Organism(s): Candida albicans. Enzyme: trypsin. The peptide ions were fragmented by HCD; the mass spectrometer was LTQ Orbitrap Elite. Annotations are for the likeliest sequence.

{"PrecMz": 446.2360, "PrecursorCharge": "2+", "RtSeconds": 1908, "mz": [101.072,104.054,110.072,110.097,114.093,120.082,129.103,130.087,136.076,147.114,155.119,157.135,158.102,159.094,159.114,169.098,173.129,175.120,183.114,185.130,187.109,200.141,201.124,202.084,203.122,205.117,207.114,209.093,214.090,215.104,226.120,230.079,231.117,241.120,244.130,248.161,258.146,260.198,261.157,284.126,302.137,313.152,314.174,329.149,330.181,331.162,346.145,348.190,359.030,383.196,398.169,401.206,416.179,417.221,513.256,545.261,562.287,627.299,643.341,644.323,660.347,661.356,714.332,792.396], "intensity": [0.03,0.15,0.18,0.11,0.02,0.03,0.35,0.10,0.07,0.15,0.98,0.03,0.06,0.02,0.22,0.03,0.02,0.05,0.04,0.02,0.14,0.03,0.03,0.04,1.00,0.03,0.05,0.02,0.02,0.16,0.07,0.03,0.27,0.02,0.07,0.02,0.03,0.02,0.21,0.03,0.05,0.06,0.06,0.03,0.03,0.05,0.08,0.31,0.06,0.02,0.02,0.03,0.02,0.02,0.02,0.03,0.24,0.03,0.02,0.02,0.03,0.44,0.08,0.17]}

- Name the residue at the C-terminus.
  The residue is lysine (K).

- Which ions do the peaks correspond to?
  [(147.114, "y1 +K"), (261.157, "y2 +N"), (348.190, "y3 +S"), (562.287, "y5 +DV"), (661.356, "y6 +V"), (792.396, "y7 +M"), (231.117, "b2 +VM"), (129.103, "y1-H2O"), (130.087, "y1-NH3"), (244.130, "y2-NH3"), (330.181, "y3-H2O"), (331.162, "y3-NH3"), (545.261, "y5-NH3"), (643.341, "y6-H2O"), (644.323, "y6-NH3"), (203.122, "a2"), (159.114, "internal VS-CO"), (169.098, "internal VS-H2O"), (187.109, "internal VS"), (202.084, "internal SN"), (215.104, "internal VD"), (284.126, "internal DVS-H2O"), (302.137, "internal DVS"), (314.174, "internal VDV"), (346.145, "internal MVD"), (401.206, "internal VDVS"), (416.179, "internal DVSN"), (104.054, "M immonium")]

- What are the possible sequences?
  1) VMVDVSNK, 99%

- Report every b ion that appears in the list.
  b2.

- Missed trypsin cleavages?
  No site was missed.

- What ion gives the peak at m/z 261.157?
  Peak at m/z 261.157, assigned y2: the last 2 residues (NK), charge 1+.